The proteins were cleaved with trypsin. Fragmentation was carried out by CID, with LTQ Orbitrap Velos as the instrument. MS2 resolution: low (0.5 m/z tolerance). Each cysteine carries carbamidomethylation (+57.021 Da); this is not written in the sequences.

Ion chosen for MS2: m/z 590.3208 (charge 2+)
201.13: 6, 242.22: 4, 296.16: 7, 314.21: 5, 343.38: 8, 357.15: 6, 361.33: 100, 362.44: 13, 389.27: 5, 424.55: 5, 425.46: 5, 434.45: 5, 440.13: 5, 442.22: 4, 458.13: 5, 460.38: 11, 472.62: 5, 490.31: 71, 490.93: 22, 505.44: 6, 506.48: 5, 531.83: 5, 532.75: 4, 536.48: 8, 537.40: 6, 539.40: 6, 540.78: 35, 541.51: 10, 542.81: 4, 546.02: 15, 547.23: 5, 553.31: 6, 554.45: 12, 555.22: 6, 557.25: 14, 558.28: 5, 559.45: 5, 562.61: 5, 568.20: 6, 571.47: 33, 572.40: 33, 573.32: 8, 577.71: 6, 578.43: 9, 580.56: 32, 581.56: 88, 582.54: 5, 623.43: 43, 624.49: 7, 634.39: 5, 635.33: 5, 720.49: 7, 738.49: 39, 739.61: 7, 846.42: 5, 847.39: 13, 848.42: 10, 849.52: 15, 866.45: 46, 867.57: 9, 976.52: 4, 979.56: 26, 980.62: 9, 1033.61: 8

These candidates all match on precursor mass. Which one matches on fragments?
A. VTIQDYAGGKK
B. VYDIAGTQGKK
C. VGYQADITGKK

Option A.

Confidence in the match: very strong, 99%
Explained peaks:
m/z 581.56: parent-H2O 2+
m/z 490.31: y9 2+
m/z 866.45: y8
m/z 623.43: y6
m/z 738.49: y7
m/z 540.78: y10 2+
m/z 979.56: y9
m/z 849.52: y8-NH3
m/z 557.25: b5
m/z 460.38: y5
m/z 980.62: y9 isotope
m/z 867.57: y8 isotope
m/z 1033.61: b10
m/z 296.16: b3-H2O
m/z 739.61: y7 isotope
m/z 624.49: y6 isotope
m/z 201.13: b2
m/z 539.40: b5-H2O
m/z 558.28: b5 isotope
m/z 389.27: y4